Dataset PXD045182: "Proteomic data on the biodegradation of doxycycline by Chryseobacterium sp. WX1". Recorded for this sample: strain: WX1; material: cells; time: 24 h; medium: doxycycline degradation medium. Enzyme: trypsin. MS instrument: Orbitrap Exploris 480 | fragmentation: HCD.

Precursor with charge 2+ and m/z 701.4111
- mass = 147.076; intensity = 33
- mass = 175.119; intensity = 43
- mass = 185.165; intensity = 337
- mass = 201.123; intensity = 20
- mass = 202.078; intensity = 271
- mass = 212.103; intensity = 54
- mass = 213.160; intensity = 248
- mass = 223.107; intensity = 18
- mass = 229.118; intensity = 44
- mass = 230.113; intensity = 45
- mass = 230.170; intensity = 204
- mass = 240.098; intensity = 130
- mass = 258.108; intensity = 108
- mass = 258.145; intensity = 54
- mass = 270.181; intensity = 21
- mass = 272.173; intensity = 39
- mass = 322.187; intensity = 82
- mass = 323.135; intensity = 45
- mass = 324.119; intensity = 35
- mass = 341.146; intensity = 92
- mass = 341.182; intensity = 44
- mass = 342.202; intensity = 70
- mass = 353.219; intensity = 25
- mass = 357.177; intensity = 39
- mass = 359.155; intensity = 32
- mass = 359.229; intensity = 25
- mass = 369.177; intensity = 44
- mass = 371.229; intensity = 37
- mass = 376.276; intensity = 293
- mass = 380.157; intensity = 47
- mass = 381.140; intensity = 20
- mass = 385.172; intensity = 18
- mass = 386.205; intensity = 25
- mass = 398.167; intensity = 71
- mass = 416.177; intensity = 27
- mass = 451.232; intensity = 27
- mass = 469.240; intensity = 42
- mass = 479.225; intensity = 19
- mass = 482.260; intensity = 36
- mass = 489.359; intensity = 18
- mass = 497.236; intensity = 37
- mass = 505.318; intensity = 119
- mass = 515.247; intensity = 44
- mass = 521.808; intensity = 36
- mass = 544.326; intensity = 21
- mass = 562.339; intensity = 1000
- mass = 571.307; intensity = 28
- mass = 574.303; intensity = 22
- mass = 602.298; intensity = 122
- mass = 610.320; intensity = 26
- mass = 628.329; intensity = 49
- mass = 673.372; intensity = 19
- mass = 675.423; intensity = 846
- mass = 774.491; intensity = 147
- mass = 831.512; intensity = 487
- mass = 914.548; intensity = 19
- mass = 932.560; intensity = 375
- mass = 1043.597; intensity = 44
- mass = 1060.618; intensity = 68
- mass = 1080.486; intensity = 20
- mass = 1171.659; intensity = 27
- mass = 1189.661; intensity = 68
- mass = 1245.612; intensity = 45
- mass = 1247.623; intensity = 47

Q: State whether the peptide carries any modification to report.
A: Yes, the following: a TMT 6/10/11-plex tag on K11.

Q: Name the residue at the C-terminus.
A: The residue is lysine (K).

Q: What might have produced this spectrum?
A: LVEQTGVIGEK(+229.16), probability 0.99

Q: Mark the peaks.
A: 376.276 y1, 505.318 y2, 562.339 y3, 675.423 y4, 774.491 y5, 831.512 y6, 932.560 y7, 1060.618 y8, 1189.661 y9, 213.160 b2, 342.202 b3, 571.307 b5, 628.329 b6, 544.326 y3-H2O, 914.548 y7-H2O, 1043.597 y8-NH3, 521.808 y8-H2O^2, 1171.659 y9-H2O, 610.320 b6-H2O, 185.165 a2, 201.123 internal VE-CO, 212.103 internal QT-H2O, 229.118 internal VE, 230.113 internal QT, 240.098 internal EQ-H2O, 258.108 internal EQ, 258.145 internal TGV, 270.181 internal GVI, 341.146 internal EQT-H2O, 357.177 internal VEQ, 359.155 internal EQT, 371.229 internal TGVI, 386.205 internal QTGV, 416.177 internal EQTG, 230.170 cleaved tag

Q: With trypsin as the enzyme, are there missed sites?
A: Missed cleavages: none.

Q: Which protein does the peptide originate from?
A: Elongation factor Ts (tsf, A0A1Z3W582, Chryseobacterium indologenes), residues 126 to 136.

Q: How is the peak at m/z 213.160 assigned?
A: At m/z 213.160 the ion is b2, which denotes the first 2 residues (LV), charge 1+.

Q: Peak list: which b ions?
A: b2, b3, b5 and b6.